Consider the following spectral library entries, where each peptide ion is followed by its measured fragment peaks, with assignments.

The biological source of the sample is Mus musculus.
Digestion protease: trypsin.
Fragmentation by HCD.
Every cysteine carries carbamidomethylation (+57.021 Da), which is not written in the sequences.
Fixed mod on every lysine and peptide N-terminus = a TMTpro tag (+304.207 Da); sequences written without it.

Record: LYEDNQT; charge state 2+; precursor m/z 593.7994
120.065 6 y1
136.076 38 imm Y
212.066 7
212.103 7
213.087 22
226.082 7
227.066 10
230.077 14 int. DN
230.113 19 y2-H2O
231.097 14 y2-NH3
243.108 5 int. NQ
248.124 5 y2
293.113 7 int. YE
305.214 8 intact tag
310.103 7
323.098 9
327.130 9
328.114 5
341.109 12
390.303 12 a1
408.140 5 int. YED
418.298 100 b1
425.130 9
434.130 4
534.270 9
553.367 9 a2
558.762 12
567.767 29
576.280 10
576.772 9
581.362 99 b2
682.410 10 a3
710.404 82 b3
807.420 11 b4-H2O
825.431 84 b4
842.457 8
911.479 7 a5
921.463 4 b5-H2O
922.449 6 b5-NH3
939.474 43 b5
Probability: 0.99

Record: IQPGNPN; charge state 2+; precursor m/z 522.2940
136.076 2
139.087 1
155.081 2 int. PG
167.081 3
195.076 2
212.103 2 y2-H2O
213.087 12 y2-NH3
224.103 4
230.113 100 y2
230.170 1
241.129 2
269.124 12 int. PGN
273.682 1
293.077 1
305.214 2 intact tag
310.103 8
327.130 1 y3-NH3
344.156 2 y3
366.178 1 int. PGNP
379.173 1
390.303 5 a1
397.183 1 int. QPGN
418.298 26 b1
435.325 1
451.320 4
453.209 1
456.267 3
481.204 4 y5-NH3
498.231 5 y5
505.268 4
513.781 6 parent-NH3^2
518.362 4 a2
546.357 63 b2
564.404 2
700.431 13 b4
717.458 5
769.453 9
786.479 11 a5
797.447 3 b5-NH3
814.473 70 b5
Probability: 0.90

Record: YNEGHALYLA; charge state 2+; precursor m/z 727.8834
136.076 6 imm Y
167.093 3
203.139 2 y2
209.103 2 int. HA
249.160 4 int. LY-CO
266.125 1 int. GHA
277.155 4 int. LY
348.192 2 y3-H2O
430.223 2
439.228 31
444.221 1 b5-H2O^2
452.725 1
453.225 80 b5^2
468.278 2 b1
474.747 10
479.739 2 b6-H2O^2
488.243 2
488.743 100 b6^2
531.289 10
536.281 2 b7-H2O^2
545.285 60 b7^2
582.321 3 b2
603.815 1
612.821 13
617.813 1 b8-H2O^2
626.818 25 b8^2
669.363 1
683.362 5 b9^2
711.364 8 b3
718.880 2 parent-H2O^2
768.384 35 b4
877.450 3 a5
905.444 7 b5
976.481 5 b6
1089.566 2 b7
1293.625 1
1294.625 2
Probability: 0.99

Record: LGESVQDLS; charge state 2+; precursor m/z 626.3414
120.081 4
136.076 7
159.113 4 int. SV-CO
181.060 5
187.108 4 int. SV
199.071 4
201.123 22 y2-H2O
216.098 4 int. QD-CO
219.134 7 y2
226.082 8
227.066 14
228.134 6 int. VQ
229.118 8 int. DL
244.093 50 int. QD
321.209 10
333.227 4
337.195 8
343.161 12 int. VQD
357.176 4 int. QDL
372.732 4
386.730 9
413.166 5
418.298 21 b1
430.193 4 int. SVQD
430.246 4
434.260 4
444.208 6 y4-H2O
475.320 7 b2
479.245 7
517.277 7
521.255 15
604.362 41 b3
663.399 4 a4
673.383 55 b4-H2O
691.394 100 b4
762.468 12 a5
772.451 22 b5-H2O
790.462 83 b5
918.521 21 b6
1033.547 85 b7
Probability: 0.99

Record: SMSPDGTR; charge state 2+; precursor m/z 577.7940
158.092 9 y1-NH3
168.113 6
175.119 29 y1
213.087 6 int. PD
254.125 6
267.109 5
272.135 7
289.162 36
321.698 25
333.188 98 y3
386.220 20
392.246 26 b1
436.744 7
451.319 6
477.336 8
487.319 6
505.331 53
523.287 5 b2
528.240 5 y5-NH3
546.775 5
558.778 17
568.786 6 parent-H2O^2
571.609 5
598.257 5
610.319 18 b3
615.284 83
642.388 11
730.311 11
822.398 64 b5
859.352 10
879.418 5 b6
960.400 20
976.421 7
992.442 7
993.441 58
994.442 100
997.449 22
999.457 20
1023.437 6
1089.444 13
Probability: 0.99

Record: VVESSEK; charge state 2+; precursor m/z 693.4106
136.076 15
136.187 5
166.053 9
230.170 25
232.177 5
233.180 13
305.214 21 intact tag
376.288 12 a1
404.283 45 b1
418.298 8
451.320 60 y1
503.352 18 b2
550.391 5
560.278 7
580.361 19 y2
632.394 12 b3
651.436 5
667.393 9 y3
684.401 11 parent-H2O^2
714.456 7
719.428 6 b4
727.428 8
754.427 28 y4
883.466 20 y5
891.520 7
935.498 13 b6
953.511 5
982.537 44 y6
1081.605 8
1153.635 10
1156.648 17
1207.652 6
1223.683 23
1224.678 60
1225.566 6
1225.677 100
1227.683 35
1228.687 43
1229.692 43
1230.693 52
Probability: 0.99